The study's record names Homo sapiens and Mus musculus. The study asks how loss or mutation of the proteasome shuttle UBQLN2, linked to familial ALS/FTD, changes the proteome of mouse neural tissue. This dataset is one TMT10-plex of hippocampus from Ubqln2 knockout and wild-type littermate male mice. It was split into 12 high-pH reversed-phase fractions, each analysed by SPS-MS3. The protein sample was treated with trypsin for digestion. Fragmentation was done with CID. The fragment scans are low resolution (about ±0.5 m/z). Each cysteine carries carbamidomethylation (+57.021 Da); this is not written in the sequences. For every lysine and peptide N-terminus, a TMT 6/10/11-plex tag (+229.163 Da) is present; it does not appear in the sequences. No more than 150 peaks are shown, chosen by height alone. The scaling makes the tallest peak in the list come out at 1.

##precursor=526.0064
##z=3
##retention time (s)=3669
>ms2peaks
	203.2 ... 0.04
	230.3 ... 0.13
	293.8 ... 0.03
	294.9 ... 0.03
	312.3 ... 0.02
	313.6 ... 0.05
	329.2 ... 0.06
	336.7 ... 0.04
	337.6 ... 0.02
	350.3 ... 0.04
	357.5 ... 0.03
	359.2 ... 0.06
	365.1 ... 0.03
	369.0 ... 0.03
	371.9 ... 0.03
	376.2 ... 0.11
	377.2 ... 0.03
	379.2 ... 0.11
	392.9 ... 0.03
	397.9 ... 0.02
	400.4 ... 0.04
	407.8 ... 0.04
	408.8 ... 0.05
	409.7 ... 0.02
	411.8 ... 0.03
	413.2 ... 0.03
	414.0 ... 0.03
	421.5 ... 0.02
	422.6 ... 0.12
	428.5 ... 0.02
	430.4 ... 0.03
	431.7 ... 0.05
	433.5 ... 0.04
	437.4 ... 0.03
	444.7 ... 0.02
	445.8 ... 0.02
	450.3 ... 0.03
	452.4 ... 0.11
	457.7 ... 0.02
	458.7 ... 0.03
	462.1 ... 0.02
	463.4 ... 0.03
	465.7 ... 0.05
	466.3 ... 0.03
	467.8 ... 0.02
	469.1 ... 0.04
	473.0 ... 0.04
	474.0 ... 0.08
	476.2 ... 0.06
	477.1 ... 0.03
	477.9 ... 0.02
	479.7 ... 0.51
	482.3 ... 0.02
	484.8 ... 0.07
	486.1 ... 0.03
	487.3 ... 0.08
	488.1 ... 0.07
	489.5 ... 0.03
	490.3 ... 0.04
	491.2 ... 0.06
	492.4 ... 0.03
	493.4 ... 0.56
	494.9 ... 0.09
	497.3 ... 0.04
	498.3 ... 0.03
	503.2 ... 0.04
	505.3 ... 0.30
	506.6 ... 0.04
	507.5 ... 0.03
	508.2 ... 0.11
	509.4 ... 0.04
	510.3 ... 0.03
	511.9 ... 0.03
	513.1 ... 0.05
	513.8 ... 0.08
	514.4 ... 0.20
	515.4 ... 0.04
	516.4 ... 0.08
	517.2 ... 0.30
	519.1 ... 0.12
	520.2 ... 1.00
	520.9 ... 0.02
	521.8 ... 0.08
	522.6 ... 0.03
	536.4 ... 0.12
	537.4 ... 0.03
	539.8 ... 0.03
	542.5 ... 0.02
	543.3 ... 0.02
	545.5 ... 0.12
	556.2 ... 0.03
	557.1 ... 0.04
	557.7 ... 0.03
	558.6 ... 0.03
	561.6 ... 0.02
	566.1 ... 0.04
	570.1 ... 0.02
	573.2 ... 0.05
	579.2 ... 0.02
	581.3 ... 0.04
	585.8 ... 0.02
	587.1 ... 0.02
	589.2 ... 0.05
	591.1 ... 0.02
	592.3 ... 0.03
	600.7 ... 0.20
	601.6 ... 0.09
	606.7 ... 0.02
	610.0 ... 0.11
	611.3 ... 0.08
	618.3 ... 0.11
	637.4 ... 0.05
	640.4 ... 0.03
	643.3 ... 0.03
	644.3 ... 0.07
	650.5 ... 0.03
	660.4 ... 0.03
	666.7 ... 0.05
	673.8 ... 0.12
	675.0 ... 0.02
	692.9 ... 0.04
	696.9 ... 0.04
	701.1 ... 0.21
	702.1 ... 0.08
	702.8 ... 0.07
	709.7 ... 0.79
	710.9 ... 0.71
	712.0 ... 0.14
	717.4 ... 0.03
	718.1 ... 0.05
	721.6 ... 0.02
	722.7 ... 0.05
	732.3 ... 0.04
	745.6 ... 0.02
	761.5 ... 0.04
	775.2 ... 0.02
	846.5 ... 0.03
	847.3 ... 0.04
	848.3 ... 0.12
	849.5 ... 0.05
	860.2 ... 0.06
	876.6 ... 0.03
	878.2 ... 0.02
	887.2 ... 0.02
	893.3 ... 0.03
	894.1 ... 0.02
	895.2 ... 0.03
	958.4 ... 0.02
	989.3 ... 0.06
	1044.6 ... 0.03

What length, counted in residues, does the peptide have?
Number of residues: 8.

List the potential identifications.
KLGSNIEK (firm)

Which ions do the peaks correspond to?
376.2 y1 | 377.2 y1 13C | 379.2 b3^2 | 422.6 b4^2 | 479.7 b5^2 | 505.3 y2 | 520.2 precursor-H2O^3 | 536.4 b6^2 | 600.7 b7^2 | 618.3 y3

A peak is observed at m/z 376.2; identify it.
That's y1 at m/z 376.2, in other words the last residue (K), charge 1+.

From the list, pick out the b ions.
b3, b4, b5, b6 and b7.

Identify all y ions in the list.
y1, y2 and y3.